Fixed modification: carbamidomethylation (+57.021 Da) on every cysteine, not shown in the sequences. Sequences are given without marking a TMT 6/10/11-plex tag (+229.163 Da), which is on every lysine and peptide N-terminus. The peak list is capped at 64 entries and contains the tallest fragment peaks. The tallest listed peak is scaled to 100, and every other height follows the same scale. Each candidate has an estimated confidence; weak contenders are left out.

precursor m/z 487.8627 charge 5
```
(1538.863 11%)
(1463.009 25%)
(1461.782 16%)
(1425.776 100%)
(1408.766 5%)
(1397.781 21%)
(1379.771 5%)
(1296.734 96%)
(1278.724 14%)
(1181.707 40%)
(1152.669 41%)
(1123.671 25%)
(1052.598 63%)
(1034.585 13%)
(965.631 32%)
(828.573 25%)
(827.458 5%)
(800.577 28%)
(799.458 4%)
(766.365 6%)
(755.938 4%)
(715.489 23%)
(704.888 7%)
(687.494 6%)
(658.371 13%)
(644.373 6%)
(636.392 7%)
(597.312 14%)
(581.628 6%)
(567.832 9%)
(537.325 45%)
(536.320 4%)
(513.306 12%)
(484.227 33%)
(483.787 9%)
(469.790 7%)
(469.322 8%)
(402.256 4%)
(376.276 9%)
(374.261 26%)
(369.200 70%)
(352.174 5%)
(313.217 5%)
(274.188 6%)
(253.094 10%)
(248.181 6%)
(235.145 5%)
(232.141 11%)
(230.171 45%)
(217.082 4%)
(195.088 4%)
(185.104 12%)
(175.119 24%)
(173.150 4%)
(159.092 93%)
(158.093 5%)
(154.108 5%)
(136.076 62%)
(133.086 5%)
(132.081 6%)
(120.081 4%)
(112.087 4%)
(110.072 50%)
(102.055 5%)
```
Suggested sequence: QKLHTDDELNWLDHGR (99%)
PTMs: only the fixed ones
Elemental formula: C101[13C]8H169N29[15N]2O32
Calculated mass: 2434.2759 Da
Precursor mass error: +0.5 ppm
Explained intensity: 62%
Bonds covered: 12 of 15
Protein's organism: Homo sapiens
Assignments: 1425.776 [b8]; 1296.734 [b7]; 159.092 [imm. W]; 369.200 [y3]; 110.072 [imm. H]; 230.171 [intact tag]; 1181.707 [b6]; 484.227 [y4]; 965.631 [b4]; 800.577 [a3]; 828.573 [b3]; 175.119 [y1]; 715.489 [b2]; 1397.781 [a8]; 597.312 [y5]; 1278.724 [b7-H2O]; 185.104 [y3^2+]; 1538.863 [b9]; 232.141 [y2]; 253.094 [internal-DH]; 687.494 [a2]; 766.365 [y6-NH3]; 102.055 [imm. E]; 158.093 [y1-NH3]; 352.174 [y3-NH3]; 217.082 [internal-TD]; 195.088 [internal-HG]; 112.087 [imm. R-NH3]

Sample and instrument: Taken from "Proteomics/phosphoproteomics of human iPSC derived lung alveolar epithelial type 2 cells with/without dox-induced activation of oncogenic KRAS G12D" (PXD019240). Sample species: Homo sapiens. Experimental condition: strain: iPSC line with NKX2-1 GFP and SFTPC tdTomato reporters; material: iPSC-derived alveolar epithelial type 2 cells; genotype: doxycycline-inducible KRAS G12D in AAVS1; extract: whole proteome; tmt mix: doxycycline vs vehicle. Cleaved with trypsin. The mass spectrometer used for acquisition was Q Exactive HF-X. The software merged each recognised isotope cluster into one peak at charge 1.